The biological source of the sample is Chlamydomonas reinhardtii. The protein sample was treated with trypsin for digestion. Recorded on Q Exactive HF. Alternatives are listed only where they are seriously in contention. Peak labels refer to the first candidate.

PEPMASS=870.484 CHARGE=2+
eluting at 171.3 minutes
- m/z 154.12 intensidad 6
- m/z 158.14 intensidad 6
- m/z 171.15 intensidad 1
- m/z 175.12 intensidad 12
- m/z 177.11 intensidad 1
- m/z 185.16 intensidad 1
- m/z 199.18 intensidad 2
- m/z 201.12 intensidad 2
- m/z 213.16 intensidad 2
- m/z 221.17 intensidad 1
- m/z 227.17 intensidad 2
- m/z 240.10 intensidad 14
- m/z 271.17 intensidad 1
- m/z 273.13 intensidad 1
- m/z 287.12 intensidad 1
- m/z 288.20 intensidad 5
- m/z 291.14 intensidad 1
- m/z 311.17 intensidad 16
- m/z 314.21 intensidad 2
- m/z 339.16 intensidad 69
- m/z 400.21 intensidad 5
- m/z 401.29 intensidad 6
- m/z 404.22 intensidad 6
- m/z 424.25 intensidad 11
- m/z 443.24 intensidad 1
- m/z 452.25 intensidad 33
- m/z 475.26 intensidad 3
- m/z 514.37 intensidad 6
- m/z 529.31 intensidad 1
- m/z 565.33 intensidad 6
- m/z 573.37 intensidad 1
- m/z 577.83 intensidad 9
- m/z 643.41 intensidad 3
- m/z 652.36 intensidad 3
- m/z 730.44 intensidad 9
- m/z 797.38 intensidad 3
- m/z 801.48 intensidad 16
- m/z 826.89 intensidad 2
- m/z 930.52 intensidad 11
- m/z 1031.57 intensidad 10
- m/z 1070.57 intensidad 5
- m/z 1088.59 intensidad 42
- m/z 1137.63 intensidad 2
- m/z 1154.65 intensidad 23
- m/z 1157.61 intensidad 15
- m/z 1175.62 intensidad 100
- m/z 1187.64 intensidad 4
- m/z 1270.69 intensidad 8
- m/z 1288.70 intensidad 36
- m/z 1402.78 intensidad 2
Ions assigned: 1175.62 -> y11, 339.16 -> b3, 1088.59 -> y10, 1288.70 -> y12, 452.25 -> b4, 311.17 -> a3, 801.48 -> y7, 1157.61 -> y11-H2O, 240.10 -> b2, 175.12 -> y1, 930.52 -> y8, 424.25 -> a4, 1031.57 -> y9, 730.44 -> y6, 1270.69 -> y12-H2O, 565.33 -> b5, 514.37 -> y4, 401.29 -> y3, 1070.57 -> y10-H2O, 288.20 -> y2, 652.36 -> b6, 643.41 -> y5, 201.12 -> int. LS, 199.18 -> int. LL-CO, 213.16 -> int. VL, 314.21 -> int. LLS, 227.17 -> int. LL, 185.16 -> int. VL-CO, 271.17 -> y2-NH3
Best hit: (-17.03)-QQVLLSGTEASEIILR
P(correct): 99%
Also possible: none close
PTMs: cyclisation to pyroglutamate on the N-terminus
Elemental formula: C76H130N20O26
Share of listed intensity explained: 85%
Bond coverage: 14 of 15
Protein match: CCT-beta (CHLRE_09g416750v5, A0A2K3DG23)
Protein positions: 498-513
Organism: Chlamydomonas reinhardtii
Measured neutral mass: 1738.953 Da
Order taken from the database: Q1-Q2